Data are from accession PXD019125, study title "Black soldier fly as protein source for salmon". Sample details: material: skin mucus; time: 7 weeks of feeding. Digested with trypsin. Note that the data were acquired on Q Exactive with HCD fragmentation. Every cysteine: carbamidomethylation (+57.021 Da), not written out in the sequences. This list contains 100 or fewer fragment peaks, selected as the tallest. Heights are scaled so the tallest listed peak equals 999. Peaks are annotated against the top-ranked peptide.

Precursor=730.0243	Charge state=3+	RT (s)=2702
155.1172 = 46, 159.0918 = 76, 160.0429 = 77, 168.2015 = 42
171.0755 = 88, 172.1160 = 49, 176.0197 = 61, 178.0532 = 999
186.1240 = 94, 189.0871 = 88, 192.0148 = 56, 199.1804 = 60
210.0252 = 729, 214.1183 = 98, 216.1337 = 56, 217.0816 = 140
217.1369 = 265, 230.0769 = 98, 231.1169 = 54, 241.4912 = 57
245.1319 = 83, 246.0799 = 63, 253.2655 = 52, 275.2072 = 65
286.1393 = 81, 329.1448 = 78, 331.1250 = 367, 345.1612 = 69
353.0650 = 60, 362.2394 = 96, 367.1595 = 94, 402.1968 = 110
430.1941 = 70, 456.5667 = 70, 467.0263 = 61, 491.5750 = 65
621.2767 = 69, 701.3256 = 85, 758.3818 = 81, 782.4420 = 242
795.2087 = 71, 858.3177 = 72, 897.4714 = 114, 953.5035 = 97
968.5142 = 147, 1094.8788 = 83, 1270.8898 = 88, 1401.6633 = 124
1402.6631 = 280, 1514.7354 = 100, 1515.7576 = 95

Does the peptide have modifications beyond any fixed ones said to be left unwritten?
No, nothing to report.

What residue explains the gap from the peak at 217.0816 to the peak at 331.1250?
Subtraction gives 114.0434, which matches the residue mass of asparagine (N) (114.0429).

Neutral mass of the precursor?
Take the m/z, subtract 1.00728, multiply what remains by 3, and you get 2187.051 Da.

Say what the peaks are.
275.2072 is y2, 362.2394 is y3, 782.4420 is y7, 897.4714 is y8, 968.5142 is y9, 1401.6633 is y13, 701.3256 is y13 2+, 1514.7354 is y14, 217.0816 is b2, 331.1250 is b3, 430.1941 is b4, 189.0871 is a2, 402.1968 is a4, 286.1393 is int(LGD), 329.1448 is int(DNV), 345.1612 is int(NVM)

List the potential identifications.
TDNVMILGDFNADGSYLSKK
Match probability: 0.99
Other possibilities: none found

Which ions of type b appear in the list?
b2, b3 and b4.

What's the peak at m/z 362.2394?
The ion y3 gives the peak at m/z 362.2394; it corresponds to the last 3 residues (SKK), charge 1+.

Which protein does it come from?
Deoxyribonuclease-1 isoform X1 (LOC106583694, A0ABM3DRH1), residues 194 to 213; it is shared, with other genes numbering 6.

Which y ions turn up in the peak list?
y2, y3, y7, y8, y9, y13 and y14.